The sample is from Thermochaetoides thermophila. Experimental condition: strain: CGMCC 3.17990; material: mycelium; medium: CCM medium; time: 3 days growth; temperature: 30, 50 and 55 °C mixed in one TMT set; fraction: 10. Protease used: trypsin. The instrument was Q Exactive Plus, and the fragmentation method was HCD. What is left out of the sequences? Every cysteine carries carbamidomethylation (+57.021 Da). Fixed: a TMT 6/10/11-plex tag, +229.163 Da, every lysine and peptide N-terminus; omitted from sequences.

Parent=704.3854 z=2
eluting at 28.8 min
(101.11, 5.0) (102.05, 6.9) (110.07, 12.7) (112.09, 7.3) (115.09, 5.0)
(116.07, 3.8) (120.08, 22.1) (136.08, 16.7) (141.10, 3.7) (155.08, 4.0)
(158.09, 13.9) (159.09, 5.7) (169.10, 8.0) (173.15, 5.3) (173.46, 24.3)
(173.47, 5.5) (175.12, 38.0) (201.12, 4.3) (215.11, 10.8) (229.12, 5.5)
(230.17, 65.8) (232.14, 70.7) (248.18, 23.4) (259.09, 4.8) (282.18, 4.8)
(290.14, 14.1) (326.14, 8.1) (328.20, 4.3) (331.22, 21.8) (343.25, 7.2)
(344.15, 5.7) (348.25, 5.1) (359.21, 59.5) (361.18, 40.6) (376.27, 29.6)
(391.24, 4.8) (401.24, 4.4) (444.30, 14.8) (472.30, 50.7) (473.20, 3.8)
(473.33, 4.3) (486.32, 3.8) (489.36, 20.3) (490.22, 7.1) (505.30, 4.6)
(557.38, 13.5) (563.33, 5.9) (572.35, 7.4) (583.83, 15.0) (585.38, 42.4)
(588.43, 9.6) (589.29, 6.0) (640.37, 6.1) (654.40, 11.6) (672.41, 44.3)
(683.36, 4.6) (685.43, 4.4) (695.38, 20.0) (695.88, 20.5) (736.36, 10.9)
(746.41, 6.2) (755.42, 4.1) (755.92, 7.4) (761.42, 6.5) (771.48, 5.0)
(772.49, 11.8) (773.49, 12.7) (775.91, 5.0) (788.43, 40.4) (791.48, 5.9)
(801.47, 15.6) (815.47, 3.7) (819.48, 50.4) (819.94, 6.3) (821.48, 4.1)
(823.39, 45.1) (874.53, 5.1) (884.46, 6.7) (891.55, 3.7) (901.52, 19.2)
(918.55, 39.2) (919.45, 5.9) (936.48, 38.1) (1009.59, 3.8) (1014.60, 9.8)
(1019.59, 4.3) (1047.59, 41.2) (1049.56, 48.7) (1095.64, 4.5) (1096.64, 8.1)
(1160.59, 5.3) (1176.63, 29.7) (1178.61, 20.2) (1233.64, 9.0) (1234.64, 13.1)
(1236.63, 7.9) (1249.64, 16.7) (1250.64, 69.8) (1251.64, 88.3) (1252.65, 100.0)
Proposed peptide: ELISFVEEGR 0.99
Modifications: only the fixed ones; Molecular formula: C60[13C]4H103N14[15N]O20; Calculated mass: 1406.7608 Da; Intensity explained: 54%; Cleavages seen: 9 of 9; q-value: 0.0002; Protein's organism: Chaetomium thermophilum; Precursor neutral mass: 1406.756 Da
Identified fragments: y1 at 175.12 | y2 at 232.14 | y3 at 361.18 | y4 at 490.22 | y5 at 589.29 | y6 at 736.36 | y7 at 823.39 | y8 at 936.48 | y9 at 1049.56 | b1 at 359.21 | b2 at 472.30 | b3 at 585.38 | b4 at 672.41 | b5 at 819.48 | b6 at 918.55 | b7 at 1047.59 | b8 at 1176.63 | y1-NH3 at 158.09 | y2-NH3 at 215.11 | y3-NH3 at 344.15 | y4-NH3 at 473.20 | y8-NH3 at 919.45 | b4-H2O at 654.40 | b5-H2O at 801.47 | a1 at 331.22 | a2 at 444.30 | a3 at 557.38 | a5 at 791.48 | a7 at 1019.59 | precursor-H2O²⁺ at 695.38 | internal IS at 201.12 | internal VE at 229.12 | internal EE at 259.09 | imm. E at 102.05 | imm. R-NH3 at 112.09 | imm. F at 120.08 | tag ion at 230.17 | precursor-H2O²⁺ 13C at 695.88